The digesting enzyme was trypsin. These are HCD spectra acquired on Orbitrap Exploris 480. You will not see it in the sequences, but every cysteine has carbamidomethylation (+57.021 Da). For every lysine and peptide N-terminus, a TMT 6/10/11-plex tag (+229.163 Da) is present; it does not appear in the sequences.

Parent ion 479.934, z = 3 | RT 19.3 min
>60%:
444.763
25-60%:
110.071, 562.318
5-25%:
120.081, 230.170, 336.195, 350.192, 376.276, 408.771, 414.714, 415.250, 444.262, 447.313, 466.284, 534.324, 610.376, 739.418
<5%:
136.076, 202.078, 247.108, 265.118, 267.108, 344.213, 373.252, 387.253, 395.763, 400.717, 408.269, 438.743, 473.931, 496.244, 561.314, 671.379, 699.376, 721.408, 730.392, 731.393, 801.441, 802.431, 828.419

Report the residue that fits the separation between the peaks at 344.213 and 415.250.
Spacing 71.037 -> alanine (A), residue mass 71.037.

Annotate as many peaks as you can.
{"Imm-H": 110.071, "b3": 562.318, "y3": 610.376, "b2": 415.250, "y2": 447.313, "b4++": 350.192, "y4": 739.418, "y1": 376.276, "b5++": 414.714, "cleaved tag": 230.170, "a3": 534.324, "Imm-F": 120.081, "a2": 387.253, "b4": 699.376, "b1": 344.213, "Imm-Y": 136.076, "y4-H2O": 721.408, "internal HE": 267.108, "a4": 671.379, "y5++": 438.743, "b6++": 496.244, "p-H2O+++": 473.931, "b5": 828.419}

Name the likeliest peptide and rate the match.
NAFHEYAK
Assignment confidence: 0.99

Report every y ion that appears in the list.
y1, y2, y3, y4 and y5.